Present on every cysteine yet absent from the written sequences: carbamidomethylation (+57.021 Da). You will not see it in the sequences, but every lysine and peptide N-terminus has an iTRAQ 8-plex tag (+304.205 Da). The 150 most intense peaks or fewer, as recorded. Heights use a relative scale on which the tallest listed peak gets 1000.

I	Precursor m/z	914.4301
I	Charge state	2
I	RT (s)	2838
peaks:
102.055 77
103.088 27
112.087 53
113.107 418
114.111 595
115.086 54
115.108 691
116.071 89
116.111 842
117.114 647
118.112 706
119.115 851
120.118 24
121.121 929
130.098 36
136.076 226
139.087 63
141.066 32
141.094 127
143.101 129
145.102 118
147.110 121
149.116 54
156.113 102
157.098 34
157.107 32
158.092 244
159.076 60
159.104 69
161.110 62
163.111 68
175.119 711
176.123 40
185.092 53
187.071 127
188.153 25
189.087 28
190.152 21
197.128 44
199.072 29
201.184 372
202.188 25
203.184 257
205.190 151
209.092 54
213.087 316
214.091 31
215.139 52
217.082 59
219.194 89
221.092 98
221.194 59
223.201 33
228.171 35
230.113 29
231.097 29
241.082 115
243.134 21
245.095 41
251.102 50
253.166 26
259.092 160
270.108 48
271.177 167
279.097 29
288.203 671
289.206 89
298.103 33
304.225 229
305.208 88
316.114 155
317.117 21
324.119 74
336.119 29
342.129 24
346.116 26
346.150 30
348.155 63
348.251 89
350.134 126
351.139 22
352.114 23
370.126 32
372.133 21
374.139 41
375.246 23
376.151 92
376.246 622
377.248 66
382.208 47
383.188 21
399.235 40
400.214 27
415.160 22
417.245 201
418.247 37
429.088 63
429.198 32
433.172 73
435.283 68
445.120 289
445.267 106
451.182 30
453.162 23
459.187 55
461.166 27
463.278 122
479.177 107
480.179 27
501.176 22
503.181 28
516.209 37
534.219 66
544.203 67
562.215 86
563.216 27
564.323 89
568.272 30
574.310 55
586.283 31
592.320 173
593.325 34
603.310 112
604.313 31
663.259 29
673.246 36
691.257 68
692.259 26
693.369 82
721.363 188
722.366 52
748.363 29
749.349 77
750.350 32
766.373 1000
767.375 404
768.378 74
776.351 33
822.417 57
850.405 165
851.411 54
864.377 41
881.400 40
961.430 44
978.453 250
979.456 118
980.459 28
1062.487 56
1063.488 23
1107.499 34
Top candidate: ASEEEPDYGEELR (confident, 99%)
Modified residues: only the fixed ones
Calculated monoisotopic mass: 1826.8477 Da
Error: -1.1 ppm
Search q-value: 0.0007
From protein: Secretogranin-1 (Chgb, O35314)
Residues the ladder does not order: G9-E10
Annotation:
102.06: imm E
112.09: imm R-NH3
113.11: reporter ion
114.11: reporter ion
115.11: reporter ion
116.11: reporter ion
117.11: reporter ion
118.11: reporter ion
119.12: reporter ion
120.12: reporter ion
121.12: reporter ion
136.08: imm Y
157.11: y1-H2O
158.09: y1-NH3
159.08: internal-GE-CO
175.12: y1
176.12: y1 iso1
185.09: internal-PD-CO
187.07: internal-GE
189.09: internal-SE-CO
199.07: internal-SE-H2O
213.09: internal-PD
214.09: internal-PD iso1
215.14: internal-EL-CO
217.08: internal-SE
221.09: internal-YG
231.10: internal-EE-CO
241.08: internal-EE-H2O
243.13: internal-EL
251.10: internal-DY-CO
259.09: internal-EE
271.18: y2-NH3
279.10: internal-DY
288.20: y2
289.21: y2 iso1
298.10: internal-GEE-H2O
305.21: whole tag
316.11: internal-GEE
317.12: internal-GEE iso1
324.12: internal-EPD-H2O
336.12: internal-DYG
342.13: internal-EPD
348.25: a1
350.13: internal-YGE
351.14: internal-YGE iso1
376.15: internal-PDY
376.25: b1
377.25: b1 iso1
399.24: y3-H2O
417.25: y3
418.25: y3 iso1
429.20: internal-GEEL
433.17: internal-PDYG
435.28: a2
445.27: b2-H2O
463.28: b2
479.18: internal-YGEE
480.18: internal-YGEE iso1
562.22: internal-PDYGE
563.22: internal-PDYGE iso1
564.32: a3
574.31: b3-H2O
586.28: y5-NH3
592.32: b3
593.33: b3 iso1
603.31: y5
604.31: y5 iso1
691.26: internal-PDYGEE
692.26: internal-PDYGEE iso1
693.37: a4
721.36: b4
722.37: b4 iso1
748.36: y6-H2O
749.35: y6-NH3
750.35: y6-NH3 iso1
766.37: y6
767.38: y6 iso1
768.38: y6 iso2
822.42: a5
850.41: b5
851.41: b5 iso1
864.38: y7-NH3
881.40: y7
961.43: y8-NH3
978.45: y8
979.46: y8 iso1
980.46: y8 iso2
1062.49: b7
1063.49: b7 iso1
1107.50: y9

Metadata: Sample from Rattus rattus. The protease used was trypsin. Recorded with HCD fragmentation (instrument: LTQ Orbitrap Velos).